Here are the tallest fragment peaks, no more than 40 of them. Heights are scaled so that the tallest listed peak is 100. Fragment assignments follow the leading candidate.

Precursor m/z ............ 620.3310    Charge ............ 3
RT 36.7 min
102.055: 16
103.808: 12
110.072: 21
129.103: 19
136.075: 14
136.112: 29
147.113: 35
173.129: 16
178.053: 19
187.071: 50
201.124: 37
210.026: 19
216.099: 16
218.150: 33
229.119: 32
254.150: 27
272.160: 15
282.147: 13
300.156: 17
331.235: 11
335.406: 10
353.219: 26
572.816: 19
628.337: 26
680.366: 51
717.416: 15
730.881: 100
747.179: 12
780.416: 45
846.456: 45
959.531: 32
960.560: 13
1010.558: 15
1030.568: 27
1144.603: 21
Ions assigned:
y1 +K: 147.113
y2 +A: 218.150
y3 +I: 331.235
y6 +KEE: 717.416
y7 +E: 846.456
y8 +I: 959.531
y9 +A: 1030.568
y10^2+ +N: 572.816
y12^2+ +SQ: 680.366
y13^2+ +T: 730.881
y14^2+ +V: 780.416
b2 +EG: 187.071
b3 +I: 300.156
y1-H2O: 129.103
y2-NH3: 201.124
y11-NH3^2+: 628.337
b3-H2O: 282.147
a1: 102.055
a3: 272.160
internal-SQ: 216.099
Best match: EGIVTSQNAIEKEEIAK
P(correct): 0.99
Chemical formula: C79H135N21O30 | Calculated mass: 1857.9684 Da | Explained intensity: 68% | Bond coverage: 12 of 16 | Measured neutral mass: 1857.971 Da | Order not shown by the fragments: E1-G2, S6-Q7, K12-E14

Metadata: The proteins had been digested by trypsin. The fragmentation method was HCD, and the measurements were made on Q Exactive.